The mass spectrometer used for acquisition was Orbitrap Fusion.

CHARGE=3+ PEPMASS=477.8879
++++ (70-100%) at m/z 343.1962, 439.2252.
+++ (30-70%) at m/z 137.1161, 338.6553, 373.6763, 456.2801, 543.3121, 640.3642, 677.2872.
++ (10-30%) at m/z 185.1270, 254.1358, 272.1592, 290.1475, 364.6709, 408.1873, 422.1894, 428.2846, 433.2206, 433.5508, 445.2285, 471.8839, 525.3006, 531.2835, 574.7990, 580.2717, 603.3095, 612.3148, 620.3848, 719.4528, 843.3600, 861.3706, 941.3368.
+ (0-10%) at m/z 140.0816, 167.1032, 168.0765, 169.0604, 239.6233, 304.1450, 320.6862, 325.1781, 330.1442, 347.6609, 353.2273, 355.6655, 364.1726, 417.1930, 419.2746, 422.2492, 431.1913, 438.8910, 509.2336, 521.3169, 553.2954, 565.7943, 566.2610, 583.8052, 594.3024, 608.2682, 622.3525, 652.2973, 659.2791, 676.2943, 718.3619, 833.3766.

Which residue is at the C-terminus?
Arginine, i.e. R.

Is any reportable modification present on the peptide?
Yep: a heavy SILAC label on R5, phosphorylation on S7 and a heavy SILAC label on R13.

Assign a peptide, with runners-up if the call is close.
QGSGR[Label:13C(6)15N(4)]ES[Phospho]PSLASR[Label:13C(6)15N(4)], probability 99%

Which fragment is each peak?
| m/z | ion |
|---|---|
| 185.1270 | y1 |
| 272.1592 | y2 |
| 343.1962 | y3 |
| 456.2801 | y4 |
| 543.3121 | y5 |
| 640.3642 | y6 |
| 320.6862 | y6(2+) |
| 580.2717 | y10(2+) |
| 652.2973 | y12(2+) |
| 330.1442 | b4 |
| 525.3006 | y5-H2O |
| 622.3525 | y6-H2O |
| 531.2835 | y10-H3PO4(2+) |
| 574.7990 | y11-H3PO4(2+) |
| 603.3095 | y12-H3PO4(2+) |
| 168.0765 | b2-H2O |
| 169.0604 | b2-NH3 |
| 239.6233 | b5-H2O(2+) |
| 608.2682 | b6-NH3 |
| 304.1450 | b6-H2O(2+) |
| 347.6609 | b7-H3PO4(2+) |
| 445.2285 | prec-H3PO4(3+) |
| 471.8839 | prec-H2O(3+) |

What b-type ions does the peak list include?
b4.

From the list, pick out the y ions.
y1, y2, y3, y4, y5, y6, y10 and y12.